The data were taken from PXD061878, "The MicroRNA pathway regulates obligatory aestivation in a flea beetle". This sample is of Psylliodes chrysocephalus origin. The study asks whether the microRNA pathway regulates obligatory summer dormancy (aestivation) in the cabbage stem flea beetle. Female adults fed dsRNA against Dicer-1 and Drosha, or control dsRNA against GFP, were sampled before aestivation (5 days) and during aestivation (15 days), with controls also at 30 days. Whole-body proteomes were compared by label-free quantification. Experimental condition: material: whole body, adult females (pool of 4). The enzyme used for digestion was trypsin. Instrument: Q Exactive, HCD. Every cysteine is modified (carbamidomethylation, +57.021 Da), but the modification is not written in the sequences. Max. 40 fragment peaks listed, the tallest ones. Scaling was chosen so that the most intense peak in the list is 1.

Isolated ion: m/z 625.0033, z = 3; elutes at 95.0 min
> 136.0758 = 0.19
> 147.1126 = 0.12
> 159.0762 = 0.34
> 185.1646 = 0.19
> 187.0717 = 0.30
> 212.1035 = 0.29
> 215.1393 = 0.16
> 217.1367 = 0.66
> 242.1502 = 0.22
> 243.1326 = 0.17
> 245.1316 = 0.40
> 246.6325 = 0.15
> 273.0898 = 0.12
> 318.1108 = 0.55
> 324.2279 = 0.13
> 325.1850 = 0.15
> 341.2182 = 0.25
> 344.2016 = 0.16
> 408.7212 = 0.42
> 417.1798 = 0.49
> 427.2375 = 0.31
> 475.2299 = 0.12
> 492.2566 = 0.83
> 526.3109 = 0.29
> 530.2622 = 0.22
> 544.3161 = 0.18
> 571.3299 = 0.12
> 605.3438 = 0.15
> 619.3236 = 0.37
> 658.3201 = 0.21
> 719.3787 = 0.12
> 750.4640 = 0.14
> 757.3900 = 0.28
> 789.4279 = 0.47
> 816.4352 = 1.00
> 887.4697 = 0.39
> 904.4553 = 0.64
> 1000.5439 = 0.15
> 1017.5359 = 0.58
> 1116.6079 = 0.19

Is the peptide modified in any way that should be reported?
No modification to report.

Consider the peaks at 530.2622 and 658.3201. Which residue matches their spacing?
The observed gap, 128.0579, agrees with the residue mass of glutamine (Q), 128.0586.

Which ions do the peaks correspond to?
{"147.1126": "y1", "619.3236": "y5", "789.4279": "y7", "904.4553": "y8", "1017.5359": "y9", "1116.6079": "y10", "187.0717": "b2", "318.1108": "b3", "417.1798": "b4", "530.2622": "b5", "658.3201": "b6", "757.3900": "b7", "159.0762": "a2", "341.2182": "int VIQ", "344.2016": "int MVI"}

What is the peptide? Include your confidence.
DAMVIQVVLDGINNMLK
Reliability: almost certain

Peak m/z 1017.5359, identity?
The peak at m/z 1017.5359 is assigned to y9, which represents the last 9 residues (LDGINNMLK), charge 1+.

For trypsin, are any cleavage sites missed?
None.

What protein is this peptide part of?
Importin subunit alpha (PSYICH_LOCUS13684, A0A9P0GFE4), residues 421 to 437.